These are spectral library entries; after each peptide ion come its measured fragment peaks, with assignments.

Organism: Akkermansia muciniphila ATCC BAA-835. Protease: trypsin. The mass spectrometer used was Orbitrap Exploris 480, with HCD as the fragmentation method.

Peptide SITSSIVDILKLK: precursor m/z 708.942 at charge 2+
129.102 12 y1-H2O
130.086 2 y1-NH3
147.113 7 y1
161.092 4 TS-CO internal
171.076 5 TS-H2O internal
173.128 100 a2
189.087 5 TS internal
201.123 45 b2
240.099 2
242.186 4 y2-H2O
258.108 8 TSS-H2O internal
260.196 8 y2
276.118 3 TSS internal
284.160 6 b3-H2O
302.171 16 b3
328.190 4 IVD internal
343.198 2
353.183 5
371.193 13 b4-H2O
388.292 13 y3
389.203 5 b4
415.222 2 SIVD internal
422.203 4
440.215 10
441.277 4
458.229 9 b5-H2O
476.239 3 b5
488.276 2
501.378 12 y4
505.836 3 y9-H2O++
514.841 7 y9++
535.293 2
553.298 5
558.355 9 y10++
571.306 4 b6-H2O
583.385 2
590.870 5
599.876 3 y11-H2O++
603.297 3
608.879 33 y11++
614.461 13 y5
615.340 3
665.429 2
682.451 6
698.377 2
699.931 6 p-H2O++
716.377 3
729.488 26 y6
795.543 3
803.425 3
828.556 52 y7
829.572 12
882.575 3
898.493 3 b9-H2O
941.641 23 y8
969.606 4
1028.670 30 y9
1052.661 2
1070.644 8
1115.703 37 y10
1126.548 3
1127.579 2
1198.747 4 y11-H2O
1216.752 61 y11
Match confidence: very strong, 99%